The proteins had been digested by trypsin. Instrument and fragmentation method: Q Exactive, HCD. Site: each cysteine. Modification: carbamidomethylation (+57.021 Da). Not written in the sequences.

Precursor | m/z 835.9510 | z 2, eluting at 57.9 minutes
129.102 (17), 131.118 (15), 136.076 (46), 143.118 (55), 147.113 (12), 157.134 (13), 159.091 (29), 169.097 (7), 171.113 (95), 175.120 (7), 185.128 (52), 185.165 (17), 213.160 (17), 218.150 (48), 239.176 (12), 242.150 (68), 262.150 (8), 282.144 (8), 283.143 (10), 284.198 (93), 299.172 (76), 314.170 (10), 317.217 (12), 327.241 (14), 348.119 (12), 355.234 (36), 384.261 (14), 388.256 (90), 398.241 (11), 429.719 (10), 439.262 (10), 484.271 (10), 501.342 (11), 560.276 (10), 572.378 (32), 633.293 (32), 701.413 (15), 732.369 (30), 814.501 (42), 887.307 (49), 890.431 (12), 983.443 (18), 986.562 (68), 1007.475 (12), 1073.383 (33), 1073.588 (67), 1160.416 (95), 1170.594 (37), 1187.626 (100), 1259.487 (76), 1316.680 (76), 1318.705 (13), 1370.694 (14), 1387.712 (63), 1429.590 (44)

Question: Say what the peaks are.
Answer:
  129.102 y1-H2O
  143.118 a2
  147.113 y1
  157.134 internal LA-CO
  171.113 b2
  185.128 internal LA
  185.165 internal VL-CO
  213.160 internal VL
  218.150 y2
  242.150 internal AVA
  284.198 b3
  314.170 internal LAE
  317.217 y3
  327.241 a4
  355.234 b4
  388.256 y4
  484.271 b5
  501.342 y5
  572.378 y6
  701.413 y7
  814.501 y8
  986.562 y10
  1073.588 y11
  1170.594 y12-NH3
  1187.626 y12
  1316.680 y13
  1370.694 y14-NH3
  1387.712 y14

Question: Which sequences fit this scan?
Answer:
1) AVLAENSGDLEAIAVAK (confidence 99%)

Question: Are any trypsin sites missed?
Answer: Zero missed sites.